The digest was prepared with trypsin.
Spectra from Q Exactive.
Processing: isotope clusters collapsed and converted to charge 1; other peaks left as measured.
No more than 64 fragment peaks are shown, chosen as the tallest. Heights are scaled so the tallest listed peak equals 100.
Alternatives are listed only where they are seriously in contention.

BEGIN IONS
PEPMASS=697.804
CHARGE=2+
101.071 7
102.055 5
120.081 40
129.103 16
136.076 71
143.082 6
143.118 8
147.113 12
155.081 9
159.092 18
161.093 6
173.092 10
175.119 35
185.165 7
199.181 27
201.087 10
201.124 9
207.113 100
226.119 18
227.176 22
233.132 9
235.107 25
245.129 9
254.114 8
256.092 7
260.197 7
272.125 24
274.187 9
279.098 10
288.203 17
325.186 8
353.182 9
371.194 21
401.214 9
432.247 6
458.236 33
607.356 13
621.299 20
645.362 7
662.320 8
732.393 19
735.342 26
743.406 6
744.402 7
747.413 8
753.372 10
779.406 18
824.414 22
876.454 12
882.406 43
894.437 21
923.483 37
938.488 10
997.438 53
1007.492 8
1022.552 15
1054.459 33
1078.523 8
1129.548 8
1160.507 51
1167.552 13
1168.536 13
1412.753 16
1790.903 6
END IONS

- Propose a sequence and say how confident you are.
  SFYDFNYGPER - 99%

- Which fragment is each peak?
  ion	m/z
imm(E)	102.055
imm(F)	120.081
imm(Y)	136.076
int(GP)	155.081
y(1)	175.119
a(2)	207.113
b(2)	235.107
int(YD)	279.098
y(3)	401.214
y(4)	458.236
y(5)	621.299
y(6)	735.342
y(7)	882.406
y(8)	997.438
y(9)	1160.507

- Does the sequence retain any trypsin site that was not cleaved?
  It has none.

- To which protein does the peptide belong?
  GPI-anchor transamidase subunit 8 (GPI8) (Tb10.61.3060, Q388L3), residues 261 to 271.